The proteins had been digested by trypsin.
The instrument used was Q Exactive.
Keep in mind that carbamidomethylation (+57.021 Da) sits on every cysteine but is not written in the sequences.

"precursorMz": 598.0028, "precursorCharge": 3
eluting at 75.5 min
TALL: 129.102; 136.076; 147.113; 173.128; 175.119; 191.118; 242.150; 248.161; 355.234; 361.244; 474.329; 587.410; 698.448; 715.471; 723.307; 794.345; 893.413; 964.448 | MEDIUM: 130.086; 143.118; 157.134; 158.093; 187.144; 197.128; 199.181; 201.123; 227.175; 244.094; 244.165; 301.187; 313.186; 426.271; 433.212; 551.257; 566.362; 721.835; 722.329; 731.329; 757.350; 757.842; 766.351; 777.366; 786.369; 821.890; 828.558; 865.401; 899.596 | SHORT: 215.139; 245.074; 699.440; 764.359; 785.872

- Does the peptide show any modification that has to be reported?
  No, none to report.

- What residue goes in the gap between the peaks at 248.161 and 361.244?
  The observed gap, 113.083, agrees with the residue mass of leucine or isoleucine (L/I), 113.084.

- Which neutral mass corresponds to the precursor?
  1790.987 Da; that is (m/z − 1.00728) times 3.

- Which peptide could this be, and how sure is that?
  GGLGEHGDAVALQLILTK (firm)

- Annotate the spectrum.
  129.102 y1-18, 130.086 y1-17, 147.113 y1, 187.144 int LT-28, 197.128 int LT-18, 199.181 int LI-28, 215.139 int LT, 227.175 int LI, 242.150 int LQ, 244.094 int GDA, 248.161 y2, 313.186 int ALQ, 355.234 int LQL, 361.244 y3, 426.271 int ALQL, 474.329 y4, 551.257 b6, 587.410 y5, 698.448 y6-17, 715.471 y6, 723.307 b8, 766.351 a9, 794.345 b9, 828.558 y7, 893.413 b10, 899.596 y8, 964.448 b11

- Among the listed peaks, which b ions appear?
  b6, b8, b9, b10 and b11.

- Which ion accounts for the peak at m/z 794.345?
  The ion observed at m/z 794.345 is b9. It represents the first 9 residues (GGLGEHGDA), charge 1+.